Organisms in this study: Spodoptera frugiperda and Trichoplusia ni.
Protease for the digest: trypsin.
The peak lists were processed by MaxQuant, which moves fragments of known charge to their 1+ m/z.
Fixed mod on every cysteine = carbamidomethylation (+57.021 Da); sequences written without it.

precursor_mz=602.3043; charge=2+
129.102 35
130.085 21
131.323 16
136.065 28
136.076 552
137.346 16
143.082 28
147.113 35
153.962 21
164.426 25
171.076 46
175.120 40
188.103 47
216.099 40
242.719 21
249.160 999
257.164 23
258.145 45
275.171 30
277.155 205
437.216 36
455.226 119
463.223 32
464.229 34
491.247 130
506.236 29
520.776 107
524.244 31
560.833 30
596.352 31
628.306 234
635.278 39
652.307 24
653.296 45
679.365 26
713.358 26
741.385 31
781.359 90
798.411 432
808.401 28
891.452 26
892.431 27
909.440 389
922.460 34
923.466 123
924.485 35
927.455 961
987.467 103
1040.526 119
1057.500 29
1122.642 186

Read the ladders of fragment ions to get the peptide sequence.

The precursor ion (m/z 602.3043, charge 2+) has a neutral mass of 1202.594 Da.

Starting from water plus a proton (19.018), the y series reads from the C-terminus:
y1 147.113: +128.095 = K
y2 275.171: +128.058 = Q
y4 491.247: +216.076 = tentatively D + T, or E + S, order unknown
y5 628.306: +137.059 = H
y6 741.385: +113.079 = L/I
y7 798.411: +57.026 = G
y8 927.455: +129.044 = E
y9 1040.526: +113.071 = L/I
From the final y ion to the whole peptide (MH+): 163.08 = Y

b ladder as read from the N-terminus, with a proton (1.007) as the base:
b2 277.155: +276.148 = tentatively L/I + Y, order unknown
b ion 463.223: +186.068 = tentatively W, or A + D, or E + G, order unknown
b ion 713.358: +250.135 = tentatively H + L/I, order unknown
b ion 1057.500: +344.142 = an unassigned stretch
MH+ less water exceeds the last b ion by 128.09, corresponding to K

What the steps support is YLEGLH<gap 216.076>QK; they leave the rest open. L stands for leucine or isoleucine, which have the same mass.

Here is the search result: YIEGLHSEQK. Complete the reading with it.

216.076: SE, 216.075 by calculation
Total: 1202.593 Da calculated, 1202.594 Da from the precursor.

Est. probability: 99%
Matched peaks:
* 249.160 = a2
* 927.455 = y8
* 136.076 = imm Y
* 798.411 = y7
* 909.440 = y8-18
* 628.306 = y5
* 277.155 = b2
* 491.247 = y4
* 455.226 = y8-18^2+
* 1040.526 = y9
* 520.776 = y9^2+
* 258.145 = y2-17
* 437.216 = EGLH internal
* 129.102 = y1-18
* 147.113 = y1
* 464.229 = y8^2+
* 463.223 = b4
* 741.385 = y6
* 275.171 = y2
* 1057.500 = b9
* 713.358 = b6
* 257.164 = y2-18
* 130.085 = y1-17